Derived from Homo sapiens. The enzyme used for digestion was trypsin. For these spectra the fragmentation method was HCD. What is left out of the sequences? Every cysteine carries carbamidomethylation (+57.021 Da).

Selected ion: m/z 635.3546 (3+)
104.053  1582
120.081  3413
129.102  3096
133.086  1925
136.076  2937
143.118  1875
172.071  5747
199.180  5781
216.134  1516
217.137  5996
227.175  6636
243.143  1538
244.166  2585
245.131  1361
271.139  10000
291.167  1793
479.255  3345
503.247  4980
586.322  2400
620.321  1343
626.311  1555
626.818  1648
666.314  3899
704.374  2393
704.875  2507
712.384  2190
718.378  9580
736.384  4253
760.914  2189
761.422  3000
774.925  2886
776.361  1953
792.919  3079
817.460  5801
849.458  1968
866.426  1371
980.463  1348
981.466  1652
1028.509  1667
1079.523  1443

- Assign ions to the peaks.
  271.139: b3, 817.460: y15++, 172.071: b2, 503.247: y5, 666.314: y6, 129.102: y1-H2O, 761.422: y14++ isotope, 136.076: imm. Y, 704.875: y13++ isotope, 704.374: y13++, 760.914: y14++, 291.167: y3, 981.466: y9 isotope, 243.143: a3, 216.134: y2-H2O, 1079.523: y10, 866.426: y8, 980.463: y9

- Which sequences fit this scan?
  NGVILSKLVNSLYPDGSK
Reliability: 99%